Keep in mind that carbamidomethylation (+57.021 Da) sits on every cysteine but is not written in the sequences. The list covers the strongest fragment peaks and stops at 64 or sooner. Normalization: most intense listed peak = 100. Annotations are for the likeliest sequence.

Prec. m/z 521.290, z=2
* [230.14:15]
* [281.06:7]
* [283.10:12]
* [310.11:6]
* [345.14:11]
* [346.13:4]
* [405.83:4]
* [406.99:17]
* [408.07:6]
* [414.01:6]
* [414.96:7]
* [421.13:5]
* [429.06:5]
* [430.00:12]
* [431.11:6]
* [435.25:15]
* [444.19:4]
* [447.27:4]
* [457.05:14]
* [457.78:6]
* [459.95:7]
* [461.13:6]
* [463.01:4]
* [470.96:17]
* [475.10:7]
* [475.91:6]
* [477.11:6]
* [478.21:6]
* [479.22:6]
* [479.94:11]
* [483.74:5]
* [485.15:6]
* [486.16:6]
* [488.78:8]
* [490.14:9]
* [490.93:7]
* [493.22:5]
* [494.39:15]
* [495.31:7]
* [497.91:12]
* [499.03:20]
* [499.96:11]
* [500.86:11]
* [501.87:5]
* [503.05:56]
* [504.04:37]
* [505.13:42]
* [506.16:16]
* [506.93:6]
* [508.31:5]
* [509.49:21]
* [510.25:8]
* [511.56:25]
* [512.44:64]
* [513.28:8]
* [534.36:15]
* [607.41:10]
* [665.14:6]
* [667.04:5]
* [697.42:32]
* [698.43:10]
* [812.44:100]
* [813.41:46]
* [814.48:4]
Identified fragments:
y3 +FLR	435.25
y4 +V	534.36
y5 +Y	697.42
y6 +D	812.44
y6²⁺	406.99
y7²⁺ +K	470.96
b2 +TK	230.14
b3 +D	345.14
b4 +Y	508.31
b5 +V	607.41
b4-H2O	490.14
precursor-H2O²⁺	512.44
y5 13C	698.43
y6 13C	813.41
Proposed sequence: TKDYVFLR
Est. probability: 95%
PTMs: none
Calculated monoisotopic mass: 1040.5655 Da
Matched intensity: 41%
From protein: Probable helicase with zinc finger domain (Helz, Q6DFV5)
Protein positions: 563-570
Taxon: Mus musculus
Measured neutral mass: 1040.565 Da
Order not shown by the fragments: F6-R8

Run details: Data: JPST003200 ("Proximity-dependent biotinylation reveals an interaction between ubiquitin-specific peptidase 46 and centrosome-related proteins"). Sample species: Mus musculus. The sample: strain: Neuro2a; material: cells; treatment: biotin; extract: streptavidin pull-down, SDS-PAGE gel slice, in-gel trypsin digest; method: nanoLC C18, LTQ-Orbitrap Velos Pro, data-dependent CID. Peptides were generated by digestion with trypsin. Fragments were measured at unit resolution, so match them within 0.5 m/z.